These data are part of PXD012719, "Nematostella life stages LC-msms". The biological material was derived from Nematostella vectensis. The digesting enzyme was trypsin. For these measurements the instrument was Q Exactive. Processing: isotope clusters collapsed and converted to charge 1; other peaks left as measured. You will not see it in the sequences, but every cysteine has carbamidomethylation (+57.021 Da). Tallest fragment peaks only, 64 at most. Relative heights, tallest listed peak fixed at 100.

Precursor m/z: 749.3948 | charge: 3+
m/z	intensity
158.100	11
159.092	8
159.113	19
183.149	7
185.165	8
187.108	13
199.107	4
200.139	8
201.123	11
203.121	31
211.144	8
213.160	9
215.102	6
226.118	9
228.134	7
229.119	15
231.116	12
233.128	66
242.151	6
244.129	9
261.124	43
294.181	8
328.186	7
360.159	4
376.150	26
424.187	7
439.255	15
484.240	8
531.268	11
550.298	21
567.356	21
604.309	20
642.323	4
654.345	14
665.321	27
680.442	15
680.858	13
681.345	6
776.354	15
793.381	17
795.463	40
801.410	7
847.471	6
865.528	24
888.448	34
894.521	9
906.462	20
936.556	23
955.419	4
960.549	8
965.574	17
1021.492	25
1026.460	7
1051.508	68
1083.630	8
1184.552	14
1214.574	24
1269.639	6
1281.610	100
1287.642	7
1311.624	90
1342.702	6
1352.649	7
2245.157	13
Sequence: DKLPIIDVAPYDLQDGAQFK (prob. 0.99)
Modifications: none
Molecular formula: C103H160N24O32
Precursor error: -0.2 ppm
Share of listed intensity explained: 40%
Bonds covered: 13 of 19
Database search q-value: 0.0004
Species: Nematostella vectensis
Precursor neutral mass: 2245.163 Da
Residues whose order the peaks leave open: D1-K2, L3-I5, G16-Q18, F19-K20
Fragment assignments: b2-H2O at 226.118, b2 at 244.129, y2 at 294.181, int(IDV) at 328.186, int(PYD) at 376.150, b8-NH3^2 at 439.255, y5 at 550.298, b5 at 567.356, y6 at 665.321, b6 at 680.442, y7-NH3 at 776.354, y7 at 793.381, b7 at 795.463, y8-H2O at 888.448, b8 at 894.521, y8 at 906.462, b9 at 965.574, y9 at 1021.492, y10 at 1184.552, y11 at 1281.610, y12 at 1352.649